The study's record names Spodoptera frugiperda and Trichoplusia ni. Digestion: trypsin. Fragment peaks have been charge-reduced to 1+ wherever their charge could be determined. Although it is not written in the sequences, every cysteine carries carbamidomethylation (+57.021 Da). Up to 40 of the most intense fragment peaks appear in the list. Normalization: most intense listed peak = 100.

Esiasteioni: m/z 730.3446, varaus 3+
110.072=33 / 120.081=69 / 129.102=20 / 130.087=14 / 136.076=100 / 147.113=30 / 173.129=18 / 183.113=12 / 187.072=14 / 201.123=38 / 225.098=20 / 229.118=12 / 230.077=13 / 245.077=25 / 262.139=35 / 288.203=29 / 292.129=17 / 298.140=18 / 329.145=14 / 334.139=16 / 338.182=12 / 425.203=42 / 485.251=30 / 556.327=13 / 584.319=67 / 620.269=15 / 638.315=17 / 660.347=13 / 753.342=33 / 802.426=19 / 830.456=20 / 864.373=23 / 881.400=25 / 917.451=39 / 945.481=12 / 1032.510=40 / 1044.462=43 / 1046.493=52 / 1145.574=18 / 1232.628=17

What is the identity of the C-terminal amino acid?
K = lysine.

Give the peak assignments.
147.113 = y1, 262.139 = y2, 425.203 = y3, 638.315 = y5, 753.342 = y6, 881.400 = y7, 1044.462 = y8, 225.098 = b2, 338.182 = b3, 485.251 = b4, 584.319 = b5, 802.426 = b7, 917.451 = b8, 1046.493 = b9, 1145.574 = b10, 129.102 = y1-H2O, 130.087 = y1-NH3, 864.373 = y7-NH3, 556.327 = a5, 173.129 = int. SL-CO, 183.113 = int. SL-H2O, 187.072 = int. AD, 201.123 = int. SL, 229.118 = int. EV, 230.077 = int. DN, 245.077 = int. DE, 292.129 = int. YQ, 329.145 = int. DNV, 334.139 = int. FAD, 110.072 = immonium H, 120.081 = immonium F, 136.076 = immonium Y

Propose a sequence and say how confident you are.
#1 HSLFVFADEVYQDNVYDK (prob. 0.99)